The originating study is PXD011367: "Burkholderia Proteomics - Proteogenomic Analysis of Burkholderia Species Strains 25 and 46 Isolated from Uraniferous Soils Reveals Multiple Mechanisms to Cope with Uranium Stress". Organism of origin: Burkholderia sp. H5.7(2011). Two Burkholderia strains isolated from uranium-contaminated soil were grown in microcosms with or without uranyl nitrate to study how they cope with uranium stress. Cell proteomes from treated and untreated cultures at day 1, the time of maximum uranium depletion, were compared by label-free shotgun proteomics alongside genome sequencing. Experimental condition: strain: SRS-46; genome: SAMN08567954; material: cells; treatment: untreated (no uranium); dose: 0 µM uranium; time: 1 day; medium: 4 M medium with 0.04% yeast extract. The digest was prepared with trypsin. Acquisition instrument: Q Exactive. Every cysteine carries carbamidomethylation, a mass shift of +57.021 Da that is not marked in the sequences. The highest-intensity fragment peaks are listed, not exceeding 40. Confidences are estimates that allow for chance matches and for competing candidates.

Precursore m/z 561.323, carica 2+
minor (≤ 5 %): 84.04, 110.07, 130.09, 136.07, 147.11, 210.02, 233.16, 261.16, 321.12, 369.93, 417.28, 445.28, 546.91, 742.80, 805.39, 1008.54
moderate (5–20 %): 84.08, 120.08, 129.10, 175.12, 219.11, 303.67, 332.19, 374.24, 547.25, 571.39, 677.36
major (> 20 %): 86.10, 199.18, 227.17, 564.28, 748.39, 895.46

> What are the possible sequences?
IIFAIPYER
Confidence: firm

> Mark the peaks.
Imm-E-H2O 84.04, Imm-L/I 86.10, Imm-F 120.08, Imm-Y 136.07, y1 175.12, a2 199.18, internal FA 219.11, b2 227.17, internal IF-CO 233.16, internal IF 261.16, internal IFA 332.19, b3 374.24, a4 417.28, b4 445.28, y4-NH3 547.25, y4 564.28, y5 677.36, y6 748.39, y7 895.46, y8 1008.54

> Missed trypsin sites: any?
None present.